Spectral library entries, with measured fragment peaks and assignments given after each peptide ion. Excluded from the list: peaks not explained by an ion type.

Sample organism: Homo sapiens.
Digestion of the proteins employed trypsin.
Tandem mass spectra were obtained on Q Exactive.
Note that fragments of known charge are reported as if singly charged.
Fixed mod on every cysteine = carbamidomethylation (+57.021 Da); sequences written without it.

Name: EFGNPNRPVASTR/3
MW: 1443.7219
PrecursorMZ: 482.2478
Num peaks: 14
102.06 7 a(1)
120.08 32 Imm-F
175.12 15 y(1)
249.12 17 a(2)
259.11 16 b(2)-H2O
368.20 7 int PNR
434.24 5 y(4)
630.36 19 y(6)
786.46 5 y(7)
900.50 6 y(8)
980.52 9 y(9)-NH3
997.55 100 y(9)
1111.60 7 y(10)
1168.62 45 y(11)
P(correct): 0.99

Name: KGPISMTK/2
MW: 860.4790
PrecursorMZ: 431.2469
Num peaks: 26
101.11 7 a(1)
104.05 7 Imm-M
127.09 7 int GP-CO
129.10 100 y(1)-H2O
130.09 27 y(1)-NH3
147.11 30 y(1)
155.08 10 int GP
168.11 4 b(2)-H2O
169.10 8 b(2)-NH3
183.15 16 int PI-CO
186.12 6 b(2)
211.14 5 int PI
230.15 9 y(2)-H2O
248.16 19 y(2)
268.17 3 int GPI
298.18 5 int PIS
379.20 8 y(3)
422.73 8 p-NH3++
466.23 30 y(4)
483.29 5 b(5)
579.32 8 y(5)
614.33 5 b(6)
676.37 42 y(6)
715.38 13 b(7)
733.39 69 y(7)
861.48 21 p
P(correct): 0.99

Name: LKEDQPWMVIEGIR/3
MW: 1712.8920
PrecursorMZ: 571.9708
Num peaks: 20
101.07 12 Imm-Q
102.06 12 Imm-E
104.05 20 Imm-M
158.09 11 y(1)-NH3
159.09 56 Imm-W
175.12 46 y(1)
203.12 11 int MV-CO
231.12 11 int MV
242.19 11 b(2)
256.14 19 int PW-CO
284.14 26 int PW
345.22 52 y(3)
474.27 52 y(4)
587.35 100 y(5)
614.32 13 b(5)
686.42 98 y(6)
817.46 85 y(7)
897.44 13 b(7)
1003.54 14 y(8)
1028.48 14 b(8)
P(correct): 0.99

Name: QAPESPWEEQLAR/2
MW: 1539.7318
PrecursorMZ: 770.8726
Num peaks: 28
101.07 3 a(1)
159.09 3 Imm-W
172.11 22 a(2)
175.12 10 y(1)
182.09 23 b(2)-H2O
183.08 3 b(2)-NH3
199.11 14 int PE-CO
200.10 8 b(2)
227.10 28 int PE
246.16 4 y(2)
256.14 4 int PW-CO
280.13 4 b(3)-NH3
284.14 4 int PW
296.12 7 int PES-H2O
314.13 26 int PES
413.18 4 int PWE
487.30 10 y(4)
616.34 12 y(5)
671.33 5 y(11)++
745.38 18 y(6)
761.87 6 p-H2O++
931.46 18 y(7)
1028.52 100 y(8)
1097.54 5 y(9)-H2O
1115.55 48 y(9)
1226.57 4 y(10)-H2O
1244.59 13 y(10)
1341.64 60 y(11)
P(correct): 0.99

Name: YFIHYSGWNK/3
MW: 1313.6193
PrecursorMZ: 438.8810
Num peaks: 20
110.07 38 Imm-H
120.08 47 Imm-F
129.10 28 y(1)-H2O
130.09 13 y(1)-NH3
136.08 100 Imm-Y
147.11 15 y(1)
159.09 9 Imm-W
223.16 3 int IH-CO
244.13 3 y(2)-NH3
251.15 8 int IH
261.16 8 y(2)
273.13 4 int HY-CO
283.14 9 a(2)
301.13 9 int HY
398.22 8 int FIH
445.18 3 int HYSG
504.25 3 y(4)
591.29 10 y(5)
754.35 15 y(6)
891.41 12 y(7)
P(correct): 0.99